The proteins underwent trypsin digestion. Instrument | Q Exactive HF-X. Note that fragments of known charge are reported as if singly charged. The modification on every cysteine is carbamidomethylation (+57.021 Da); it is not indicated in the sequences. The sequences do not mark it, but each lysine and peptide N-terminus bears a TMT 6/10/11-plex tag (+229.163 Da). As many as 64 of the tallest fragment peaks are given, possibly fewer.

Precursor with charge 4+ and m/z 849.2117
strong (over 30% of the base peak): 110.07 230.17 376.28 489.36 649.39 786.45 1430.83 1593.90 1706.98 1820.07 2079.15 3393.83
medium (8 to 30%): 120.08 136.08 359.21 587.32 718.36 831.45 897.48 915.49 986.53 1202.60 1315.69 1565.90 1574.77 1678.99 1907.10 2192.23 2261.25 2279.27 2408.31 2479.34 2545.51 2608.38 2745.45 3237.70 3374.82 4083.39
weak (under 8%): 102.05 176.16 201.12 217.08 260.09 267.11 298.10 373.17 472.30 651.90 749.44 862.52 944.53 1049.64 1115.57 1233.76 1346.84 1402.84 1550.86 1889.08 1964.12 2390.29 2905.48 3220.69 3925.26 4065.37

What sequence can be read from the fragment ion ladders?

Taking the precursor at m/z 849.2117 with its charge of 4+, we get a neutral mass of 3392.818 Da.

The y series goes from the C-terminus, and its starting value is water plus a proton (19.018):
y1 376.28: +357.26 = K(+229.16)
y2 489.36: +113.08 = L/I
y3 649.39: +160.03 = C(+57.02)
y4 786.45: +137.06 = H
y5 915.49: +129.04 = E
y6 986.53: +71.04 = A
y7 1115.57: +129.04 = E
y8 1202.60: +87.03 = S
y9 1315.69: +113.09 = L/I
y? 1574.77: +259.08 = a gap (could be C(+57.02) + V, or M + Q, in either order)
Last y ion to MH+: 1819.05 = an unread stretch

b series, reading in from the N-terminus, initial value a proton (1.007):
b1 359.21: +358.20 = E with the terminal +229.16
b2 472.30: +113.09 = L/I
b3 587.32: +115.02 = D
b4 718.36: +131.04 = M
b5 831.45: +113.09 = L/I
b6 944.53: +113.08 = L/I
b8 1430.83: +486.30 = a gap (could be E + K(+229.16), in either order)
b9 1593.90: +163.07 = Y
b10 1706.98: +113.08 = L/I
b11 1820.07: +113.09 = L/I
b12 1907.10: +87.03 = S
b13 1964.12: +57.02 = G
b14 2079.15: +115.03 = D
b15 2192.23: +113.08 = L/I
b16 2279.27: +87.04 = S
b17 2408.31: +129.04 = E
b18 2479.34: +71.03 = A
b19 2608.38: +129.04 = E
b20 2745.45: +137.07 = H
b21 2905.48: +160.03 = C(+57.02)
Beyond the last b ion, up to the whole peptide (MH+, less water): 470.33 = a gap (could be K(+229.16) + L/I, in either order)

So far the sequence reads ELDMLL{486.30}YLLSGDLSEAEHCLK, with masses in place of the unread parts. I and L are not distinguished.

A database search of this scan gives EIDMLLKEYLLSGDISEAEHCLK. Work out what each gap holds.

Gap 486.30 -> K[TMT6plex]E (486.300)
Total: 3392.818 Da calculated, 3392.818 Da from the precursor.

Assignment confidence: confident, 99%
Peak labels:
m/z 376.28: y1
m/z 489.36: y2
m/z 649.39: y3
m/z 786.45: y4
m/z 915.49: y5
m/z 986.53: y6
m/z 1115.57: y7
m/z 1202.60: y8
m/z 1315.69: y9
m/z 1574.77: y12
m/z 359.21: b1
m/z 472.30: b2
m/z 587.32: b3
m/z 718.36: b4
m/z 831.45: b5
m/z 944.53: b6
m/z 1430.83: b8
m/z 1593.90: b9
m/z 1706.98: b10
m/z 1820.07: b11
m/z 1907.10: b12
m/z 1964.12: b13
m/z 2079.15: b14
m/z 2192.23: b15
m/z 2279.27: b16
m/z 2408.31: b17
m/z 2479.34: b18
m/z 2608.38: b19
m/z 2745.45: b20
m/z 2905.48: b21
m/z 897.48: y5-H2O
m/z 1889.08: b12-H2O
m/z 2261.25: b16-H2O
m/z 2390.29: b17-H2O
m/z 1402.84: a8
m/z 1565.90: a9
m/z 1678.99: a10
m/z 3393.83: p
m/z 201.12: internal LS
m/z 217.08: internal SE
m/z 260.09: internal SGD
m/z 267.11: internal EH
m/z 298.10: internal HC
m/z 373.17: internal LSGD
m/z 102.05: immonium E
m/z 110.07: immonium H
m/z 136.08: immonium Y
m/z 230.17: whole tag